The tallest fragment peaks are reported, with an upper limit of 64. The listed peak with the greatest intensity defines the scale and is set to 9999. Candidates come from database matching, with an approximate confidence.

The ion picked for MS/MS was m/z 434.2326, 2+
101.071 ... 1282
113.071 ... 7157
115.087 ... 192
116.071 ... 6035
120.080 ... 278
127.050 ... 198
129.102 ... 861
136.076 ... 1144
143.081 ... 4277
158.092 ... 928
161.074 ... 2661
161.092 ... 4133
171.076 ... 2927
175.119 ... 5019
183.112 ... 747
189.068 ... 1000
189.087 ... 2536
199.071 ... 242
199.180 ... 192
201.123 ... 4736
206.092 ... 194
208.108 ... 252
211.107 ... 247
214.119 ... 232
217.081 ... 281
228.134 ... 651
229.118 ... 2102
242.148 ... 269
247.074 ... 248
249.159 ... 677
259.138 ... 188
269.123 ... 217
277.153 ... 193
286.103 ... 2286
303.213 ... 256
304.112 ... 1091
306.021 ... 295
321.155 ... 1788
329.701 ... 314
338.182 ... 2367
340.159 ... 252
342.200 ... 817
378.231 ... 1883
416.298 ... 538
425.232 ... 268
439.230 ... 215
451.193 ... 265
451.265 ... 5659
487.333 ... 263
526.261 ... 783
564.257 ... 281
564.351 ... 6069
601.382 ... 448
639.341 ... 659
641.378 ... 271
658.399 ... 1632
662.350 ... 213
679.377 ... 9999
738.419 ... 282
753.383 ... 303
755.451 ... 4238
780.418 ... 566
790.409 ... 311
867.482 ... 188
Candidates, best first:
1. STDILYR, 0.99
Chemical formula: C38H62N10O13; Precursor mass error: +1.0 ppm; Explained intensity: 57%; Bonds covered: 6 of 6; Neutral mass: 866.451 Da
Peak annotations: 175.12 y1; 338.18 y2; 451.27 y3; 564.35 y4; 679.38 y5; 780.42 y6; 189.09 b2; 304.11 b3; 158.09 y1-17; 321.16 y2-17; 662.35 y5-17; 171.08 b2-18; 286.10 b3-18; 161.09 a2; 199.07 int. TD-18; 201.12 int. DI-28; 217.08 int. TD; 229.12 int. DI; 249.16 int. LY-28; 277.15 int. LY; 342.20 int. DIL; 136.08 imm. Y

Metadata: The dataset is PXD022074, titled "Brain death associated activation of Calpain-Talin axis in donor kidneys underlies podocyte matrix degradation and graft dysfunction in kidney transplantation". The sample originates from Homo sapiens. Conditions of this sample: run type: fraction series; material: kidney cortex biopsy, pooled; fraction: gel slice 11. Proteolysis was carried out with trypsin. The mass spectrometer was Q Exactive HF.